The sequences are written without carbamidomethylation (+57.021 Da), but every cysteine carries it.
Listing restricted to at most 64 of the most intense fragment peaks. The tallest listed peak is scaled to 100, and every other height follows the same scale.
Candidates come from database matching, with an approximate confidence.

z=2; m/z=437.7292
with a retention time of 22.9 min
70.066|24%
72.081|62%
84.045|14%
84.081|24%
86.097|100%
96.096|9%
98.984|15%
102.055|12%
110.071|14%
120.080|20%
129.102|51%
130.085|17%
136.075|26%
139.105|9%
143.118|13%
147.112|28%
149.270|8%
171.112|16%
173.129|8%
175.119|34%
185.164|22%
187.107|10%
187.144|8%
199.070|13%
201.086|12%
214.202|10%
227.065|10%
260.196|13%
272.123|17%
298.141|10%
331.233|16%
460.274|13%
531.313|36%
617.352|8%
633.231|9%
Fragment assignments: imm V = 72.081, imm E-H2O = 84.045, imm K-NH3 = 84.081, imm L/I = 86.097, a1+ = 102.055, y1-H2O+ = 129.102, y1-NH3+ = 130.085, internal VA-CO = 143.118, y1+ = 147.112, internal VA = 171.112, internal AE = 201.086, b2-H2O+ = 227.065, y2+ = 260.196, internal AEA = 272.123, y3+ = 331.233, y4+ = 460.274, y5+ = 531.313
Shortlist:
* EDVAEAIK - very high
Modifications: none
Monoisotopic mass: 873.4444 Da
Error: -0.6 ppm
Source protein: Formate dehydrogenase (ASPBRDRAFT_132104, A0A1L9UBY3)
Species: Aspergillus brasiliensis
Precursor neutral mass: 873.444 Da

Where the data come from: In terms of species, the sample is from Aspergillus brasiliensis CBS 101740. Conditions of this sample: strain: CBS 101740; material: conidia; treatment: pulsed light; dose: 1.24 J/cm2. The proteins underwent trypsin digestion. Recorded on Q Exactive HF.